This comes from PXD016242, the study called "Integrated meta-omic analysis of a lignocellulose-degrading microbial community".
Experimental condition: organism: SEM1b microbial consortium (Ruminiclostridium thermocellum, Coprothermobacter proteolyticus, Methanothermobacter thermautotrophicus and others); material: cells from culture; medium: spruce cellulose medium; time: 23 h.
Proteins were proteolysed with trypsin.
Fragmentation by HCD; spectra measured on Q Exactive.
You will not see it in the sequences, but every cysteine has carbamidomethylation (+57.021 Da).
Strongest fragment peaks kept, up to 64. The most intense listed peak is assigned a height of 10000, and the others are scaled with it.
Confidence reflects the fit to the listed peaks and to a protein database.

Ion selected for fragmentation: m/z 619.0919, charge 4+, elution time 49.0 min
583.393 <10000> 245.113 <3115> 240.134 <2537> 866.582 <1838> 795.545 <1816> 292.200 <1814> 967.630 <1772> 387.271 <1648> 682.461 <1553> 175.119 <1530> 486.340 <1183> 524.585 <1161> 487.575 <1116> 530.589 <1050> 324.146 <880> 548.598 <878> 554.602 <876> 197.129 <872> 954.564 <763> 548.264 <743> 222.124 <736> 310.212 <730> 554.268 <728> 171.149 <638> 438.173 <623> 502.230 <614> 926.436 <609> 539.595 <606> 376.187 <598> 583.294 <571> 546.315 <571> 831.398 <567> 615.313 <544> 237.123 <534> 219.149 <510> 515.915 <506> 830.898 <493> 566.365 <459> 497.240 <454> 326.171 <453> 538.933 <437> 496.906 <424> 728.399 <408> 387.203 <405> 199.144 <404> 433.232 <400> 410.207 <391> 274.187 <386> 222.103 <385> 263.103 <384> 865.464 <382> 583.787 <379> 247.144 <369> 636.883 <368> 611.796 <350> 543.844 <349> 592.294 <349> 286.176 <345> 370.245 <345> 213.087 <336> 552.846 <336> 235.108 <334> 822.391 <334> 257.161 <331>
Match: EKFDILHANDWHTALVPVLVR - confident, 99%
Modifications: none | Formula: C115H177N31O30 | Intensity explained: 65% | Cleavages seen: 11 of 20 | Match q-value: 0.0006 | Protein match: Glycogen synthase (glgA, B5YA13) | Position in protein: 125-145 | Observed mass: 2472.338 Da | Stretches of unproven order: E1-D10
Marked peaks:
ion	m/z
y5	583.393
b2-H2O	240.134
y8	866.582
y7	795.545
y5++	292.200
y9	967.630
y3	387.271
y6	682.461
y1	175.119
y4	486.340
int WH	324.146
int VP	197.129
int LVP	310.212
int HAND	438.173
b4-H2O	502.230
int FDI	376.187
b14-H2O++ M+1	831.398
b5-H2O	615.313
b14-H2O++	830.898
y5-NH3	566.365
b6-H2O	728.399
b3-H2O	387.203
b7-H2O++	433.232
y2	274.187
int FD	263.103
b7-H2O	865.464
y11-H2O++	636.883
y10-H2O++	543.844
b10++	592.294
int TAL	286.176
y3-NH3	370.245
y10++	552.846
int FD-CO	235.108
y2-NH3	257.161